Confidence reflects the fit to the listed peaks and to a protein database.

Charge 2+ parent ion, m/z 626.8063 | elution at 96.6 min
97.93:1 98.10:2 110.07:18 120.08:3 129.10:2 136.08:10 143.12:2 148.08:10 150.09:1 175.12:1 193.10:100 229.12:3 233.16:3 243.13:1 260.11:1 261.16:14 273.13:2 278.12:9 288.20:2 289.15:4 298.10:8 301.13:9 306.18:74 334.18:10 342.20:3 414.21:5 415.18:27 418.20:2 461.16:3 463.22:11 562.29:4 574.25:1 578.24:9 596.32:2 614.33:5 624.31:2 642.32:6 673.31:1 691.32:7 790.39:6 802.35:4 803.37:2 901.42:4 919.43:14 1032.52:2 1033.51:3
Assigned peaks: y2 278.12, y3 415.18, y4 578.24, y5 691.32, y6 790.39, y7 919.43, y8 1032.52, b2 334.18, b3 463.22, b4 562.29, y2-18 260.11, y7-18 901.42, a1 193.10, a2 306.18, internal EV 229.12, internal IE 243.13, internal YH-28 273.13, internal HC[+57.0215] 298.10, internal YH 301.13, internal IEV 342.20, internal LYH 414.21, internal YHC[+57.0215] 461.16, imm(H) 110.07, imm(Y) 136.08, y8+i 1033.51
Match: [+57.0215]-YIEVLYHC[+57.0215]V (85%); alternatively other (15%)
Modified residues: carbamidomethylation on the N-terminus and carbamidomethylation on C8 | Elemental formula: C58H85N13O16S | Precursor error: +1.8 ppm | Matched intensity: 83% | Cleavages seen: 7 of 8 | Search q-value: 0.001 | Order not shown by the fragments: C8-V9

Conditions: Sampled organism(s): Nematostella vectensis. The digestion used trypsin. Acquisition details: instrument Q Exactive, fragmentation HCD.